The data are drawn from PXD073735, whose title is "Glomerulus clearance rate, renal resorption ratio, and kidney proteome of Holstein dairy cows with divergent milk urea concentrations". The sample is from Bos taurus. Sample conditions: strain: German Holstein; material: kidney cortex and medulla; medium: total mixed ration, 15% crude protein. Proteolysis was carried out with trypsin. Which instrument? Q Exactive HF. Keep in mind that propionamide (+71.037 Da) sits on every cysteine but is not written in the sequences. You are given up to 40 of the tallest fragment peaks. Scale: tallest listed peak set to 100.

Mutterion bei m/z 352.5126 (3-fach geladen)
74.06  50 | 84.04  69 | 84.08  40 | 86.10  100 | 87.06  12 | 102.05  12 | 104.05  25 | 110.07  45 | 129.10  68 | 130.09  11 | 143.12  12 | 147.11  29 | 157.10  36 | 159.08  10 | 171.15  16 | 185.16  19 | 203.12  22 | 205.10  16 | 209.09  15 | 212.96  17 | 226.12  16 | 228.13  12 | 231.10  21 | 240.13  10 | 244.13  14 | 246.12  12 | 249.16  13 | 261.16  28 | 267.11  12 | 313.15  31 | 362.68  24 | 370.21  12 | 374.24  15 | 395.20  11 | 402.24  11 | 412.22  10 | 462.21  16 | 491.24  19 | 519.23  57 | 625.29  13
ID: TMVVHEKPD (prob. 65%)
Neutral mass: 1054.516 Da
Peaks accounted for: y2 at 231.10, y5 at 625.29, y5^2 at 313.15, y6^2 at 362.68, y7^2 at 412.22, a1 at 74.06, a2 at 205.10, HEK internal at 395.20, E-H2O immonium at 84.04, K-NH3 immonium at 84.08, E immonium at 102.05, M immonium at 104.05, H immonium at 110.07